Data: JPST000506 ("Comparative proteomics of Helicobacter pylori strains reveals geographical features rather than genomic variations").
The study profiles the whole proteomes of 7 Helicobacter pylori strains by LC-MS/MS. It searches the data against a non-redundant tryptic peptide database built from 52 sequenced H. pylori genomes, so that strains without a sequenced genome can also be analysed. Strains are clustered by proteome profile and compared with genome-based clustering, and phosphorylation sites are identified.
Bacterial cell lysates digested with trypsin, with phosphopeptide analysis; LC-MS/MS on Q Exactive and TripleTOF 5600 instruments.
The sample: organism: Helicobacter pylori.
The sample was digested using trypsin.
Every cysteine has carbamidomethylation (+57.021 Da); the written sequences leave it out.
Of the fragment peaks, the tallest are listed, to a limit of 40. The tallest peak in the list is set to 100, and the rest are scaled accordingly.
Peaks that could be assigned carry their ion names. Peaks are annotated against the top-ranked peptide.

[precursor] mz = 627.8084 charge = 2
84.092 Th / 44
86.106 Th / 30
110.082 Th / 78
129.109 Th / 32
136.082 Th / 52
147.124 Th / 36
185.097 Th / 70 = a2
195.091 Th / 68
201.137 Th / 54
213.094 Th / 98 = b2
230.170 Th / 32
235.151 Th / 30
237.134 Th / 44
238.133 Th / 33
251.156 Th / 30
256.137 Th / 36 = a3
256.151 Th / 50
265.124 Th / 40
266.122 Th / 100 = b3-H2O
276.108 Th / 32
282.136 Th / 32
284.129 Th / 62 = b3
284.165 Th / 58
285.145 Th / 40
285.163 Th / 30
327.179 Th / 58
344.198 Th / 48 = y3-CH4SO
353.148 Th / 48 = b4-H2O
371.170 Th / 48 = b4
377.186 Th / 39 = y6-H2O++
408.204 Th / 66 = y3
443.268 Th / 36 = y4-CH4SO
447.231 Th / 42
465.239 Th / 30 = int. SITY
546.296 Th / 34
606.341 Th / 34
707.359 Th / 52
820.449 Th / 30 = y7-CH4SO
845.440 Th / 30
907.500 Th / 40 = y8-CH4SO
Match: DPASITYVNM[Oxidation]K
Posterior probability: 90%
PTMs: oxidation on M10; Molecular formula: C54H87N13O19S; Theoretical neutral mass: 1253.5962 Da; Error: +4.8 ppm; Share of listed intensity explained: 41%; Cleavages seen: 4 of 10; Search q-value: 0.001; Protein match: Bifunctional protein FolD (folD, P56467); Protein positions: 47-57; Species: Helicobacter pylori; Measured neutral mass: 1253.602 Da; Order not fixed by the main ion series: D1-P2, I5-V8, N9-K11